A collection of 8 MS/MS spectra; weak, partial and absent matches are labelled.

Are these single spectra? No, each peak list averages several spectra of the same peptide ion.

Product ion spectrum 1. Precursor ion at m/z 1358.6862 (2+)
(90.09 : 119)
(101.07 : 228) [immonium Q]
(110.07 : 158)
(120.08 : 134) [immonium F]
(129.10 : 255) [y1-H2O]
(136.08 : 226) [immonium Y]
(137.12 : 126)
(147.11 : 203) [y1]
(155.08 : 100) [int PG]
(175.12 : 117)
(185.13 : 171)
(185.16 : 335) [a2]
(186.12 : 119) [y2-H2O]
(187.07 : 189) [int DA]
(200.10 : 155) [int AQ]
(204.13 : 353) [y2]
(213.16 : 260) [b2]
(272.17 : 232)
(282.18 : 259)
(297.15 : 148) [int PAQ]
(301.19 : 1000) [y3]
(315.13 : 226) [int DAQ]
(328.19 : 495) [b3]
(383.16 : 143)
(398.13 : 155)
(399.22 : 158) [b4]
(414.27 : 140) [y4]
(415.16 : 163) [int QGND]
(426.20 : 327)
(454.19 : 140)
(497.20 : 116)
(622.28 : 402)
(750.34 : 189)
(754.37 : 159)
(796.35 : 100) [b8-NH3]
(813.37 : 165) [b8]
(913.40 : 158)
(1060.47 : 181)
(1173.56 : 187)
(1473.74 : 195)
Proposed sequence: IVDAQGNDVLIPGTDM(cam)PAQYFLPGK
Assignment confidence: moderate
Next best: IVDAQGNDVLIPGTD(cam)MPAQYFLPGK - very weak
The site of the modification is ambiguous.

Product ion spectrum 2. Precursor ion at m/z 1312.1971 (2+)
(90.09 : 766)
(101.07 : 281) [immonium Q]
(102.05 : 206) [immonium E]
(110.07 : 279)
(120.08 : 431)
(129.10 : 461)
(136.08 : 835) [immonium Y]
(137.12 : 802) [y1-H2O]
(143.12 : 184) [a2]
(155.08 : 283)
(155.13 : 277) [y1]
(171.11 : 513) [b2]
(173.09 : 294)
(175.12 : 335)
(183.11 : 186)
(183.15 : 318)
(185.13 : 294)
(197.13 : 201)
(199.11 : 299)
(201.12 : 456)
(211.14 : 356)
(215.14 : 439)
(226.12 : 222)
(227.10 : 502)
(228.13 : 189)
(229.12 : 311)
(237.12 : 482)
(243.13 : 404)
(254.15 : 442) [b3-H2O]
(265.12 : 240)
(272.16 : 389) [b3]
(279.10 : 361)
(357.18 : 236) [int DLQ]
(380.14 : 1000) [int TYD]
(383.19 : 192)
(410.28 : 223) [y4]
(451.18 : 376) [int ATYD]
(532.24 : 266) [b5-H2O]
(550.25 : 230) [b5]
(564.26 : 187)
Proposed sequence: VATYDLQPEMSSAELTEK(+8)LVAAIK(+8)
Assignment confidence: weak
Next best: none

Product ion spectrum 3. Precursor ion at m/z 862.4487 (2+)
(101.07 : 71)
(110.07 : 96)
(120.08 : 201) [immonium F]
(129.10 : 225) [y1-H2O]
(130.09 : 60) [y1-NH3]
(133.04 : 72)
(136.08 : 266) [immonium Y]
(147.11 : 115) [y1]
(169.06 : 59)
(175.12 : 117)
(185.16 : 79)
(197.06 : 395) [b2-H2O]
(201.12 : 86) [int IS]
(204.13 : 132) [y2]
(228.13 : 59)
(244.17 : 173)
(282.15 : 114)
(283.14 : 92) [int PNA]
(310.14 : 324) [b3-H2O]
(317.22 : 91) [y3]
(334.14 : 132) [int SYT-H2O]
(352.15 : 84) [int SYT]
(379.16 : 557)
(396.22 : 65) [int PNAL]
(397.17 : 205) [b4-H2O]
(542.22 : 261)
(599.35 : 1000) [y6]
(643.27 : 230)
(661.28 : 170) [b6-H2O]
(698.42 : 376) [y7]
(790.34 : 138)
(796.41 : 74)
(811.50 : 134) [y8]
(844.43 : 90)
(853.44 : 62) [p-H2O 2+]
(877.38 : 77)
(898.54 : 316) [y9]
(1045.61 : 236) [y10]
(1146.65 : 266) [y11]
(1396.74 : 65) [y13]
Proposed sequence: (ac)-DGISYTFSIVPNALGK
Assignment confidence: very strong
Next best: none
Cleavages seen: 10 of 15
Order not fixed by the main ion series: D1-I3, S4-Y5, P11-A13

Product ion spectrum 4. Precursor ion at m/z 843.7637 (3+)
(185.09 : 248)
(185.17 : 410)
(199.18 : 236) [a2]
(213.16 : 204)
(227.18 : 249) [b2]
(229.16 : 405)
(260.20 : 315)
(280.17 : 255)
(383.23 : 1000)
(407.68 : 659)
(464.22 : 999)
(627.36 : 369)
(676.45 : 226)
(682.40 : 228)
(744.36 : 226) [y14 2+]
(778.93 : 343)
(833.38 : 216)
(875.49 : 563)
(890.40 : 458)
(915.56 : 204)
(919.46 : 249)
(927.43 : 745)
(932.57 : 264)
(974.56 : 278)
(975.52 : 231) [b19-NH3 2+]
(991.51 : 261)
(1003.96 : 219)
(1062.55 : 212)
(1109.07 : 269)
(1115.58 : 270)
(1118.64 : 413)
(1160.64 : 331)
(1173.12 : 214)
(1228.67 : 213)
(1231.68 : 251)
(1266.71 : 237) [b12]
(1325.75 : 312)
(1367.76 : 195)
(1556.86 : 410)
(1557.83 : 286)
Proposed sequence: LIALLANGEFHSGEQLGESLGMSR
Assignment confidence: weak
Next best: none

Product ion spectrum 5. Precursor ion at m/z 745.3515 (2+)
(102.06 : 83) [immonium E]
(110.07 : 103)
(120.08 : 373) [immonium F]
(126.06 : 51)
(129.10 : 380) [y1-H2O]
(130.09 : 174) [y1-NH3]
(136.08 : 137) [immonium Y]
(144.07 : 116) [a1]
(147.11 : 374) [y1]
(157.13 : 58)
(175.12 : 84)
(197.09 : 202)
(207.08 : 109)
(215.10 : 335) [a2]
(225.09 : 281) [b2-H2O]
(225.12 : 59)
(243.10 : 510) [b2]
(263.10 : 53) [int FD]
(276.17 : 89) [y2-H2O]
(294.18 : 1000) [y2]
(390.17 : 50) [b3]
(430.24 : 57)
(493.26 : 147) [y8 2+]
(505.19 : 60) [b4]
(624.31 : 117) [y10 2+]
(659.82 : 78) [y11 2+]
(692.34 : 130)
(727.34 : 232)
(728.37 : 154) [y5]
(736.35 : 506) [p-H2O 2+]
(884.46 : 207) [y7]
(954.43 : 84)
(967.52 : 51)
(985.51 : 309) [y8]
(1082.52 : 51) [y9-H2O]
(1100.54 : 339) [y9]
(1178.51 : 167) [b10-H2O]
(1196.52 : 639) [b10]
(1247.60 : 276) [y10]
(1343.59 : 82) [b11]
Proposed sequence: (ac)-EAFDTGVRYDFK
Assignment confidence: very strong
Next best: none
Cleavages seen: 8 of 11
Order not fixed by the main ion series: G6-V7, R8-D10

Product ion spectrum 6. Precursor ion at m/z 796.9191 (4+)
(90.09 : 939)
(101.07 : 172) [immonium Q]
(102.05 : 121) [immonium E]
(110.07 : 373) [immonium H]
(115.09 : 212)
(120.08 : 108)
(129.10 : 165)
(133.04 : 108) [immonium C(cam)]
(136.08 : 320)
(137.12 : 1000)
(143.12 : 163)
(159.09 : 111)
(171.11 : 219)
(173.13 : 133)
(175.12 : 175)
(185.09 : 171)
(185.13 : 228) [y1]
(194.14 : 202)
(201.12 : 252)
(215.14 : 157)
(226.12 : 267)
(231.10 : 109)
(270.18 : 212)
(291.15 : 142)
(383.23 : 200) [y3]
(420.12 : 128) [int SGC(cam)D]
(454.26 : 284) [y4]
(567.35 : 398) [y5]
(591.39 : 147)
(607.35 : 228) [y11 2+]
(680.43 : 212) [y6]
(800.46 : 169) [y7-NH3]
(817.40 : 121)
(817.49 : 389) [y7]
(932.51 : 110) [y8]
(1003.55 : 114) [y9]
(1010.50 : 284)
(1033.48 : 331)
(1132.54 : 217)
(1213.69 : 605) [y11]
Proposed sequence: KILEVSGC(cam)DPQTTELDGKPLADHLLAPTR(+10)
Assignment confidence: strong
Next best: none
Cleavages seen: 9 of 28
Order not fixed by the main ion series: K1-K18, P19-L20, P27-T28

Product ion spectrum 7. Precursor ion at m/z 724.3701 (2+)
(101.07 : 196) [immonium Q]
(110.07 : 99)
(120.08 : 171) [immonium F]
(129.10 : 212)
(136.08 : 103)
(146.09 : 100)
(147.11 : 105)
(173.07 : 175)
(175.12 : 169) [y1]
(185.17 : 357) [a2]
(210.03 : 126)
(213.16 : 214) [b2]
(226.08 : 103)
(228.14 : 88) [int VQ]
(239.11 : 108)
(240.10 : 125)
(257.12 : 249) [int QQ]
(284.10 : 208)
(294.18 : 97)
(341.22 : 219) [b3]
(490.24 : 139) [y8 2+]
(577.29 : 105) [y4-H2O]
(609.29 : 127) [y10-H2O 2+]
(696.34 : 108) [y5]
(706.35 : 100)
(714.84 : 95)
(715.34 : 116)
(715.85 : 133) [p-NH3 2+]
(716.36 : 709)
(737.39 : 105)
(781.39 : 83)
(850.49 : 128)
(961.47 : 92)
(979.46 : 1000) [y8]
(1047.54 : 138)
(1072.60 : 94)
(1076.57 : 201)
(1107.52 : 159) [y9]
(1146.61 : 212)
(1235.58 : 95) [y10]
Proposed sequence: IVQQPGETW(ox)FAR
Assignment confidence: strong
Next best: none
Cleavages seen: 5 of 11
Order not fixed by the main ion series: I1-V2, P5-E7, T8-A11

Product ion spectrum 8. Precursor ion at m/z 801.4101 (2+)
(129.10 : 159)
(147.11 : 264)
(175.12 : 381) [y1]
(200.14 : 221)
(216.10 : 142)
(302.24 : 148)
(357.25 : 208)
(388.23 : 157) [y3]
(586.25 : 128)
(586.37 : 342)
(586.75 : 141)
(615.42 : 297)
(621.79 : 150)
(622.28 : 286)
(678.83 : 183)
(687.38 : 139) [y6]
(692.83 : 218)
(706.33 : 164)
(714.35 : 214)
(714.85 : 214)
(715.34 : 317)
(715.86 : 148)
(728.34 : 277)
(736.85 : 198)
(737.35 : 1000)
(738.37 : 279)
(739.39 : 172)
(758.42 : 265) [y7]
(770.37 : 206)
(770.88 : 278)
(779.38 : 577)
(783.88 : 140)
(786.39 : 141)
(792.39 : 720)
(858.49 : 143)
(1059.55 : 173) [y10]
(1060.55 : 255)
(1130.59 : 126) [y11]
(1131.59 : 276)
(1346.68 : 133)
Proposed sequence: AAISQ(deam)ASDVAALDNVR
Assignment confidence: strong
Next best: none
Cleavages seen: 6 of 15
Order not fixed by the main ion series: A1-Q5, S7-V9, A11-D13, N14-V15

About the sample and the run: The sample analysed here came from Escherichia coli. Ion dissociation was performed by HCD.